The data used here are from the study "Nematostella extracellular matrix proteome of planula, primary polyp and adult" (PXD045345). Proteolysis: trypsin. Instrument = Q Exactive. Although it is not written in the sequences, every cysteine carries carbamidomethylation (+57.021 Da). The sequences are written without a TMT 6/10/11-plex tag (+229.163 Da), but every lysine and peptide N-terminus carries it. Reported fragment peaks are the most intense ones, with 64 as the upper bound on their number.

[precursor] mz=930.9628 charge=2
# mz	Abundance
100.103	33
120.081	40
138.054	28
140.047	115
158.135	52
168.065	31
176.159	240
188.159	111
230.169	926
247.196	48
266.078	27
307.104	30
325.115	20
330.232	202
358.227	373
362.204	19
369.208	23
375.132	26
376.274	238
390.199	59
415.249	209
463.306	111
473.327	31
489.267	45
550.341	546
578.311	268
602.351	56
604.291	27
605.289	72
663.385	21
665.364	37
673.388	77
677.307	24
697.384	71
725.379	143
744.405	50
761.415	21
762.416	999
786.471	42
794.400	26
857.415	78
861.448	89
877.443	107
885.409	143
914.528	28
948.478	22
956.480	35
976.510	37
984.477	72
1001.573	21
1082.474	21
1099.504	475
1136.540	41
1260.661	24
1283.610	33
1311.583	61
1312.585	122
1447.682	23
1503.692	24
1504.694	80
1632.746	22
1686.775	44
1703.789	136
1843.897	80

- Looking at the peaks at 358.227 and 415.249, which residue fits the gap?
  For a gap of 57.022, the match is glycine (G), with residue mass 57.021.

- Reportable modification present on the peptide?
  No modifications to list.

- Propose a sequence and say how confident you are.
  QGYFCVDPDSSK 99%

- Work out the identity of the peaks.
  {"120.081": "imm F", "230.169": "whole tag", "330.232": "a1", "358.227": "b1", "375.132": "internal CVD", "376.274": "y1", "415.249": "b2", "463.306": "y2", "550.341": "y3", "578.311": "b3", "665.364": "y4", "697.384": "a4", "725.379": "b4", "744.405": "y5-H2O", "762.416": "y5", "857.415": "a5", "877.443": "y6", "885.409": "b5", "956.480": "a6", "976.510": "y7", "984.477": "b6", "1082.474": "b7-NH3", "1099.504": "b7", "1136.540": "y8", "1283.610": "y9", "1311.583": "b9", "1503.692": "y11"}

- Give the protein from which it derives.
  Probable glutamine--tRNA ligase (NEMVEDRAFT_v1g167786, A7S8N2), residues 747 to 758.

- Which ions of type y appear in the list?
  y1, y2, y3, y4, y5, y6, y7, y8, y9 and y11.

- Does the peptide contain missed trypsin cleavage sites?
  No missed cleavages.

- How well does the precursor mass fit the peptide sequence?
  The calculated value is m/z 930.9637, and the resulting error is -1.0 ppm.